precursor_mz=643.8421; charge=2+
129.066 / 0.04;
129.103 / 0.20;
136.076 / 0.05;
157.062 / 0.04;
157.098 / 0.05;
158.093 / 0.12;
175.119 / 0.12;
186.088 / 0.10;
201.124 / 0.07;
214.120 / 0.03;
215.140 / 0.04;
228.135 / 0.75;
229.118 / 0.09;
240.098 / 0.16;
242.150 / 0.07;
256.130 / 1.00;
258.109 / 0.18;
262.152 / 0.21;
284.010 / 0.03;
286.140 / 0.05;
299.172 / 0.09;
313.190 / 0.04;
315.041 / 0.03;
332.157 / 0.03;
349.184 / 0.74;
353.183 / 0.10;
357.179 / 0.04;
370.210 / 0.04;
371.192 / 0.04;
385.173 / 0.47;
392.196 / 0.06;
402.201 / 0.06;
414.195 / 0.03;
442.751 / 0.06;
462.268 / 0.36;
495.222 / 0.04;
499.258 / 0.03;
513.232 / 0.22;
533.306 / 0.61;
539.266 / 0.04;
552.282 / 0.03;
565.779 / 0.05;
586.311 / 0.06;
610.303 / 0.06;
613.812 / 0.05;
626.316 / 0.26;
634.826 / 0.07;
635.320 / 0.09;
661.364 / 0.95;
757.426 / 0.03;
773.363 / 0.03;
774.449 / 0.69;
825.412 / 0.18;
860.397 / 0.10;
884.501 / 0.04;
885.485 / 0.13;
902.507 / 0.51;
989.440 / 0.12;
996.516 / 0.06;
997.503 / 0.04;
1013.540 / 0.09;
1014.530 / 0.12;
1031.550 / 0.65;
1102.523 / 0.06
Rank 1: [Acetyl]-GGVEQLQALSSR (99%)
PTMs: acetylation on the N-terminus; Molecular formula: C53H91N17O20; Explained intensity: 87%; Protein match: Connector enhancer of kinase suppressor of ras 1 (CNKSR1, Q969H4); Protein's organism: Homo sapiens; Measured neutral mass: 1285.670 Da
Interpreted peaks: {"175.119": "y(1)", "262.152": "y(2)", "349.184": "y(3)", "462.268": "y(4)", "533.306": "y(5)", "661.364": "y(6)", "774.449": "y(7)", "902.507": "y(8)", "1031.550": "y(9)", "157.062": "b(2)", "256.130": "b(3)", "385.173": "b(4)", "513.232": "b(5)", "626.316": "b(6)", "825.412": "b(8)", "158.093": "y(1)-NH3", "332.157": "y(3)-NH3", "757.426": "y(7)-NH3", "884.501": "y(8)-H2O", "885.485": "y(8)-NH3", "442.751": "y(8)-H2O²⁺", "1013.540": "y(9)-H2O", "1014.530": "y(9)-NH3", "495.222": "b(5)-H2O", "129.066": "a(2)", "228.135": "a(3)", "357.179": "a(4)", "129.103": "internal GV-CO", "157.098": "internal GV", "201.124": "internal LS", "229.118": "internal VE", "240.098": "internal EQ-H2O", "242.150": "internal QL", "258.109": "internal EQ", "286.140": "internal GVE", "313.190": "internal LQA", "353.183": "internal EQL-H2O", "370.210": "internal QLQ", "371.192": "internal EQL"}

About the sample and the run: Species of origin: Homo sapiens. For these spectra the fragmentation method was HCD.